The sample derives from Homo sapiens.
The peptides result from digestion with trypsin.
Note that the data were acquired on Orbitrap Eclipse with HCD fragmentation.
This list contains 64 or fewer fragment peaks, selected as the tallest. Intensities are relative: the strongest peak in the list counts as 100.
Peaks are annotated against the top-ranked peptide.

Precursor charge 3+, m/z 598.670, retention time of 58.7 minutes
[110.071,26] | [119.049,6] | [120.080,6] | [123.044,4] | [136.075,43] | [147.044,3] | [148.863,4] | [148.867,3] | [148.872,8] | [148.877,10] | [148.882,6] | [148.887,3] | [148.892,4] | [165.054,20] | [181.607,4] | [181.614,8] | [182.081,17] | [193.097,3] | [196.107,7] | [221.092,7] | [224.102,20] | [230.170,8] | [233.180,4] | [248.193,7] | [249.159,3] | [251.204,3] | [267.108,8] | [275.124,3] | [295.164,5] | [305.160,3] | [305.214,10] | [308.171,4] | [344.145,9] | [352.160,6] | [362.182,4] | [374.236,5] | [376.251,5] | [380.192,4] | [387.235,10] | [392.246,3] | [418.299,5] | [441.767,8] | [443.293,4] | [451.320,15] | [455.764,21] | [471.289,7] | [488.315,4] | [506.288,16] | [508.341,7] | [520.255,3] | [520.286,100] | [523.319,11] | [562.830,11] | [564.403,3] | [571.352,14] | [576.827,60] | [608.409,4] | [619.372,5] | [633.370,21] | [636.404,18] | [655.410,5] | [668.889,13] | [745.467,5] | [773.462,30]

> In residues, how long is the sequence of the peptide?
12 residues.

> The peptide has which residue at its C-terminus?
Tyrosine, symbol Y.

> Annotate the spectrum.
[(182.081, "y1+"), (295.164, "y2+"), (376.251, "b1+"), (523.319, "b2+"), (636.404, "b3+"), (773.462, "b4+"), (387.235, "b4++"), (455.764, "b5++"), (520.286, "b6++"), (576.827, "b7++"), (633.370, "b8++"), (668.889, "b9++"), (608.409, "a3+"), (745.467, "a4+"), (267.108, "internal-HE"), (275.124, "internal-HH"), (362.182, "internal-HEL-H2O"), (380.192, "internal-HEL"), (110.071, "imm(H)"), (120.080, "imm(F)"), (136.075, "imm(Y)"), (305.214, "cleaved tag")]

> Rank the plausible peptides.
{"(+304.21)-AFIHHELLAYLY": "99%"}

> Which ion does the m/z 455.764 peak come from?
The peak at m/z 455.764 is assigned to b5++, which represents the first 5 residues (AFIHH), charge 2+.

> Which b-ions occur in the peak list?
b1, b2, b3, b4, b5, b6, b7, b8 and b9.

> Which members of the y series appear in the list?
y1 and y2.